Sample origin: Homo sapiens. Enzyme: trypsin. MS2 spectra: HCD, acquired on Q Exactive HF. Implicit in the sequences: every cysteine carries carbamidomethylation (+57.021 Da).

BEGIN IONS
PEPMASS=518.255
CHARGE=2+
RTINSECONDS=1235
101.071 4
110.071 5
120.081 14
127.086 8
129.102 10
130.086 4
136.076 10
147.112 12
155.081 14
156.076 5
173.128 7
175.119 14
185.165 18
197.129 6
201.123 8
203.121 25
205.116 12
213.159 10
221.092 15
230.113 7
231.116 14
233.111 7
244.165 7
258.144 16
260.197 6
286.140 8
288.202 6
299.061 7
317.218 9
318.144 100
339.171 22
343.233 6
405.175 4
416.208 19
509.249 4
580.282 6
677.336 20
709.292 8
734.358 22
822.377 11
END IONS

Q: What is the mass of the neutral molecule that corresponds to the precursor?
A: Multiplying (m/z − 1.00728) by 2 gives a neutral mass of 1034.495 Da.

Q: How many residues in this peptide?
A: The peptide has 10 residues.

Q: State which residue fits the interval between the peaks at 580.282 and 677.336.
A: Here the gap is 97.054, a match for proline (P) with its residue mass of 97.053.

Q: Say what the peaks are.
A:
* 175.119 = y1
* 580.282 = y5
* 677.336 = y6
* 339.171 = y6++
* 734.358 = y7
* 416.208 = y8++
* 509.249 = parent-H2O++
* 120.081 = immonium F

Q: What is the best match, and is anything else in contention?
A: FGPGPGSNFR 0.99

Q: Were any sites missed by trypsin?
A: Missed sites: 0.

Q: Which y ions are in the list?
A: y1, y5, y6, y7 and y8.

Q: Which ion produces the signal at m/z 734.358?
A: mz=734.358; ion=y7; description=the last 7 residues (GPGSNFR), charge 1+

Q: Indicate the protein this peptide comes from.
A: Heterogeneous nuclear ribonucleoproteins A2/B1 (HNRNPA2B1, P22626), residues 219 to 228.